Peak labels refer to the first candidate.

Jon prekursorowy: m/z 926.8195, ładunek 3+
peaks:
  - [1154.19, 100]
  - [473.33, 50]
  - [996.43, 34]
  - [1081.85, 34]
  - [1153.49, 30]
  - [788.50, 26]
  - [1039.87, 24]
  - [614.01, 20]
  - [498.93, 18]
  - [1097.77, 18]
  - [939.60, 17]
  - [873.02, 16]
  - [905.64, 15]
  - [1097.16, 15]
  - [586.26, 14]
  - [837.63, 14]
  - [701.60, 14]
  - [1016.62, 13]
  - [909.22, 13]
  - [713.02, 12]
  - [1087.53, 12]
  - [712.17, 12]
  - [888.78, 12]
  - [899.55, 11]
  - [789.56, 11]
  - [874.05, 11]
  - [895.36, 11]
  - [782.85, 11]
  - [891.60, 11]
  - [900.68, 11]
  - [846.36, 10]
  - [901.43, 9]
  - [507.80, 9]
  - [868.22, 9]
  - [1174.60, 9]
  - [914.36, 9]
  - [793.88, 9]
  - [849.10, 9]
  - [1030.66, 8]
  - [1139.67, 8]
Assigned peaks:
m/z 473.33: y2 +PK(+229.16)
m/z 586.26: y3 +L
m/z 701.60: y4 +D
m/z 788.50: y5 +S
m/z 1016.62: y7 +DL
m/z 1087.53: y8 +A
m/z 1174.60: y9 +S
m/z 507.80: b7 2+
m/z 614.01: b9 2+ +IV
m/z 846.36: b14 2+
m/z 939.60: b16 2+ +AD
m/z 1039.87: b18 2+ +LS
m/z 1097.16: b19 2+ +D
m/z 1153.49: b20 2+ +L
m/z 895.36: b6-H2O
m/z 793.88: b13-H2O 2+
m/z 837.63: b14-H2O 2+
m/z 873.02: b15-H2O 2+
m/z 1030.66: b18-H2O 2+
m/z 996.43: b17 2+ or b7-H2O
m/z 789.56: y5 iso1
Assignment: (+229.16)-EC(+57.02)GHSLTIVGGTYSADLSDLPK(+229.16) [0.99]
Modifications: a TMT 6/10/11-plex tag on the N-terminus, carbamidomethylation on C2 and a TMT 6/10/11-plex tag on K22
Formula: C115[13C]8H198N28[15N]2O40S
Calculated mass: 2777.4311 Da
Error: +2.0 ppm
Bond coverage: 10 of 21
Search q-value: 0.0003
Protein: Atrazine chlorohydrolase (PAPYR_8867, A0ABQ8U9P2)
Residues: 82-103
Taxon: Paratrimastix pyriformis
Order not shown by the fragments: E1-T7, I8-V9, G10-Y13, P21-K22

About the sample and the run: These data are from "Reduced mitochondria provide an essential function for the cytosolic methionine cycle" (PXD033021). Organism: Paratrimastix pyriformis. Sample conditions: material: cells; tmt channels: differential centrifugation subcellular fractions (LOPIT). Enzymatic digestion was performed using trypsin. Run on Orbitrap Fusion, fragmented with CID. Expect fragment mass errors of up to 0.5 m/z.